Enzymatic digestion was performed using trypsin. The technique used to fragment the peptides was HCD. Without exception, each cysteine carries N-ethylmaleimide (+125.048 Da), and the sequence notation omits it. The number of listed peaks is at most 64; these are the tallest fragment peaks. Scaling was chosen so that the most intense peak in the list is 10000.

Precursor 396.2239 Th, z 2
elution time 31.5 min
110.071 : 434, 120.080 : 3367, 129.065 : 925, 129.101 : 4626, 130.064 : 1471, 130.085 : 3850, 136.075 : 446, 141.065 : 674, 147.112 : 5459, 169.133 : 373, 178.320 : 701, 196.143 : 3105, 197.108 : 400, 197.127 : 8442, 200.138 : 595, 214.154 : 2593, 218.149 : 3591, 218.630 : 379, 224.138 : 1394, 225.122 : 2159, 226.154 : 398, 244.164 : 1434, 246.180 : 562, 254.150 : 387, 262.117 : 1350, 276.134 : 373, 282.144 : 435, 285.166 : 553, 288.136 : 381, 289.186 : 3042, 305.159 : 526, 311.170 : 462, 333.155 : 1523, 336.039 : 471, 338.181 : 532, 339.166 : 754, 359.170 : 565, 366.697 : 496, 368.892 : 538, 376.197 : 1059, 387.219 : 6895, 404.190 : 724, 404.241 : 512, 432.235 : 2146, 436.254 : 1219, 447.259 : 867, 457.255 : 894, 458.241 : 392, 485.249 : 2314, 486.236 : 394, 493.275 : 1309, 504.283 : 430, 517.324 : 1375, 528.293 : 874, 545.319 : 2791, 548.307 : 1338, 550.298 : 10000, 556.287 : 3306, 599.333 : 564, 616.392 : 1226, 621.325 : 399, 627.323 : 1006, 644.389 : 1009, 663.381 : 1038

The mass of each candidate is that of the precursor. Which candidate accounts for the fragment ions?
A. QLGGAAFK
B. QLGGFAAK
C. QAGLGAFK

The answer is B.

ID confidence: 99%
Fragment annotation: 550.298: y6, 387.219: p-H2O 2+, 147.112: y1, 129.101: y1-H2O, 130.085: y1-NH3, 218.149: y2, 120.080: F immonium, 556.287: b6-H2O, 289.186: y3, 214.154: a2, 485.249: b5-H2O, 225.122: b2-NH3, 333.155: internal GGFA, 224.138: b2-H2O, 262.117: internal GGF, 493.275: y5, 436.254: y4, 663.381: y7, 627.323: b7-H2O, 339.166: b4-NH3, 200.138: y2-H2O, 338.181: b4-H2O, 282.144: b3-NH3, 486.236: b5-NH3, 218.630: y4 2+, 276.134: internal GFA